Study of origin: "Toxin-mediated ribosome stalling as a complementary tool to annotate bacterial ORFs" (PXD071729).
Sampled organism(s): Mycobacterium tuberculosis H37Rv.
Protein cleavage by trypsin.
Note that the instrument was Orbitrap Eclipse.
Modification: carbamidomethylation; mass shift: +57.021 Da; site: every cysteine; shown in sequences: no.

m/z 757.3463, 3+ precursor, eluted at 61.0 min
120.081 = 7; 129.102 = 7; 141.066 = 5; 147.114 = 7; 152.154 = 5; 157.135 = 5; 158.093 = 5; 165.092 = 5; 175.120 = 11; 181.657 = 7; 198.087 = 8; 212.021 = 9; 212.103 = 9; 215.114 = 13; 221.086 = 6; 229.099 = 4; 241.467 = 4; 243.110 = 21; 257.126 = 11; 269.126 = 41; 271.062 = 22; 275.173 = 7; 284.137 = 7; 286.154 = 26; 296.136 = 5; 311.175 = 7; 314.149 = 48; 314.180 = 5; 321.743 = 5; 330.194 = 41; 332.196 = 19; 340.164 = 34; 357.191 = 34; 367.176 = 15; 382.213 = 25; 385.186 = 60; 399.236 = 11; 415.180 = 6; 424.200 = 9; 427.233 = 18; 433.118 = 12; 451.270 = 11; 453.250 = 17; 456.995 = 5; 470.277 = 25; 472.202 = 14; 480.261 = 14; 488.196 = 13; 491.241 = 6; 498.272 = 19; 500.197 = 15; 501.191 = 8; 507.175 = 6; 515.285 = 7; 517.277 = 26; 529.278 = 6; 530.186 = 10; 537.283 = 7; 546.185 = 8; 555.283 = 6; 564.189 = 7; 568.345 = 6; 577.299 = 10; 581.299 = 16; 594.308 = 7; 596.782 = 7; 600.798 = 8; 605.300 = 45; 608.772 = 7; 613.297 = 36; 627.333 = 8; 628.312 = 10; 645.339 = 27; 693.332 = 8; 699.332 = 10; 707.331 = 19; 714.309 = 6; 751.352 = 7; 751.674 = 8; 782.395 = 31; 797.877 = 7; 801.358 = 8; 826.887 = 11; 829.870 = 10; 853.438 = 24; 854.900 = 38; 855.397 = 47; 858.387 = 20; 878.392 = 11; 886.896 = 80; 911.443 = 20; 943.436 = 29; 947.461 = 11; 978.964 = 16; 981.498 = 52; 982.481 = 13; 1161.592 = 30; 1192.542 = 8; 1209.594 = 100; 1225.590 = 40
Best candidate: AGGGAALGGGGMGM(+15.99)PMGAAHQGQGGAK
Certainty: tentative, 40%
Other possibilities: AGGGAALGGGGMGMPM(+15.99)GAAHQGQGGAK - doubtful, 30%; AGGGAALGGGGM(+15.99)GMPMGAAHQGQGGAK - doubtful, 25%
Too few site-determining ions to place the modification firmly.
Taxon: Mycobacterium tuberculosis
Precursor neutral mass: 2269.017 Da
Labelled peaks, taking the likeliest candidate: 147.114 [y1], 275.173 [y3], 332.196 [y4], 517.277 [y6], 645.339 [y7], 782.395 [y8], 853.438 [y9], 981.498 [y11], 1209.594 [y13], 605.300 [y13++], 707.331 [y15++], 801.358 [y17++], 829.870 [y18++], 858.387 [y19++], 886.896 [y20++], 943.436 [y21++], 978.964 [y22++], 243.110 [b4], 314.149 [b5], 385.186 [b6], 498.272 [b7], 129.102 [y1-H2O], 628.312 [y7-NH3], 596.782 [y13-NH3++], 797.877 [y18-CH4SO++], 854.900 [y20-CH4SO++], 878.392 [y20-NH3++], 911.443 [y21-CH4SO++], 296.136 [b5-H2O], 367.176 [b6-H2O], 480.261 [b7-H2O], 537.283 [b8-H2O], 594.308 [b9-H2O], 158.093 [a3], 215.114 [a4], 286.154 [a5], 357.191 [a6], 470.277 [a7], 751.352 [precursor-H2O+++], 751.674 [precursor-NH3+++], 257.126 [int GGAA], 855.397 [y20-CH4SO++ 13C]